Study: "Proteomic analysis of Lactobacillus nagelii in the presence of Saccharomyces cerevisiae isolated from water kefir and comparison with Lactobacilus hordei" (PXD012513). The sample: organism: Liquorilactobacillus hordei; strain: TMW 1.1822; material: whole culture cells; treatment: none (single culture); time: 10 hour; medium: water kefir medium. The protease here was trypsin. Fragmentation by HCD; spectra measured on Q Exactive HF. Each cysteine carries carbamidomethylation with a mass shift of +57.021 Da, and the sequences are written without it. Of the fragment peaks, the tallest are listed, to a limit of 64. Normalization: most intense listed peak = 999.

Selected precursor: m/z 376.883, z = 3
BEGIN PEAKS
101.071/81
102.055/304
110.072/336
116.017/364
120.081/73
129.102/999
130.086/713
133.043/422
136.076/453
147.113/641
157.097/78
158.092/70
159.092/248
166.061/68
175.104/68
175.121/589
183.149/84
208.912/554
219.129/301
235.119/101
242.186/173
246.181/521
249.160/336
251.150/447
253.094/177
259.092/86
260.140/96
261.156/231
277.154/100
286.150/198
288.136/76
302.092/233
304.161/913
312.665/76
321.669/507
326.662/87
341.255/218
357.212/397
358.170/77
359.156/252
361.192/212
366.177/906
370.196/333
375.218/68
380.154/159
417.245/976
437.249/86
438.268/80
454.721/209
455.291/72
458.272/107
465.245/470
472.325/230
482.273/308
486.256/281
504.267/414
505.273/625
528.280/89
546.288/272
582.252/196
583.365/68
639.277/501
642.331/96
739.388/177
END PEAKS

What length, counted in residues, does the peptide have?
Length: 9 residues.

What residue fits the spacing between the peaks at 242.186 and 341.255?
The distance between the peaks is 99.069, which fits the residue mass of valine (V), 99.068.

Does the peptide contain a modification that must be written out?
No, none.

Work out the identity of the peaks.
{"175.121": "y1 +R", "304.161": "y2 +E", "417.245": "y3 +L", "546.288": "y4 +E", "242.186": "b2 +KI", "341.255": "b3 +V", "158.092": "y1-NH3", "286.150": "y2-H2O", "528.280": "y4-H2O", "438.268": "b4-NH3", "101.071": "Q immonium", "102.055": "E immonium"}

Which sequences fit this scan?
KIVNQELER (99%)

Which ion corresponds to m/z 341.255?
That's b3 at m/z 341.255, in other words the first 3 residues (KIV), charge 1+.